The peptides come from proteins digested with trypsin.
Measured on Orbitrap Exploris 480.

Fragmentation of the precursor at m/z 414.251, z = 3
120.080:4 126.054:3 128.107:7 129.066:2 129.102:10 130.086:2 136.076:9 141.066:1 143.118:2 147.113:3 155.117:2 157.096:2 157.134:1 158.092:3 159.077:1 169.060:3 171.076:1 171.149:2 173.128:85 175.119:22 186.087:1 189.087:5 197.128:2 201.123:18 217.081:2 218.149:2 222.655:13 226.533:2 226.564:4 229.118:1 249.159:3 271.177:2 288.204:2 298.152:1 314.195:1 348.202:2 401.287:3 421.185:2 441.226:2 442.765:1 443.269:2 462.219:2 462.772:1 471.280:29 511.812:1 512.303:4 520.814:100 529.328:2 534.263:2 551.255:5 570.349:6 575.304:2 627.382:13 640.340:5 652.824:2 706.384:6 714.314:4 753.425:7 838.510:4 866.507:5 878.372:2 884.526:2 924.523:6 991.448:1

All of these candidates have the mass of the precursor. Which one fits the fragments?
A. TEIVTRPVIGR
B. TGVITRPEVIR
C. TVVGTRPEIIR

C. Ion matches (b and y): 3 for A, 4 for B and 11 for C.

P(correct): 0.99
Annotated peaks: 520.814: y9++ | 173.128: a2 | 471.280: y8++ | 175.119: y1 | 201.123: b2 | 627.382: y5 | 129.102: internal VG-CO | 924.523: y8-NH3 | 570.349: y10++ | 512.303: y9-NH3++ | 158.092: y1-NH3 | 401.287: y3 | 271.177: y2-NH3 | 157.096: internal VG | 288.204: y2 | 884.526: y7 | 511.812: y9-H2O++ | 314.195: y5++ | 442.765: y7++ | 141.066: internal GT-H2O | 159.077: internal GT